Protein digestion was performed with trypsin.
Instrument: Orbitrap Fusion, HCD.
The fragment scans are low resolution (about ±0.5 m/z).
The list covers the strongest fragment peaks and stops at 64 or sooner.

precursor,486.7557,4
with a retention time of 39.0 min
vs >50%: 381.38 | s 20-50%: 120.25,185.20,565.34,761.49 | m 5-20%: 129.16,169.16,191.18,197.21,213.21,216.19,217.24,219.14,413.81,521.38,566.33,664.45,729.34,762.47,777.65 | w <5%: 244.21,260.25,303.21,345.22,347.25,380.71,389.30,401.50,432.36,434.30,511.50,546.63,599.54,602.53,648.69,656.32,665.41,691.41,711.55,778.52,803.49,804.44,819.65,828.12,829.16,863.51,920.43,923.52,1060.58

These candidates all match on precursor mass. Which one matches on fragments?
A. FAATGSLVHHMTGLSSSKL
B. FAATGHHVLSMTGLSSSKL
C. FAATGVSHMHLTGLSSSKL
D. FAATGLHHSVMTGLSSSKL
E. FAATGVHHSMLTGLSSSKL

A, that is, FAATGSLVHHMTGLSSSKL.

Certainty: 99%
Fragment assignments: 120.25 -> F immonium; 191.18 -> a2; 219.14 -> b2; 521.38 -> y5; 729.34 -> b8-H2O; 777.65 -> y15++; 599.54 -> y11++; 828.12 -> y16++; 260.25 -> y2; 434.30 -> y4; 347.25 -> y3; 511.50 -> b10++; 691.41 -> y7; 1060.58 -> y10; 923.52 -> y9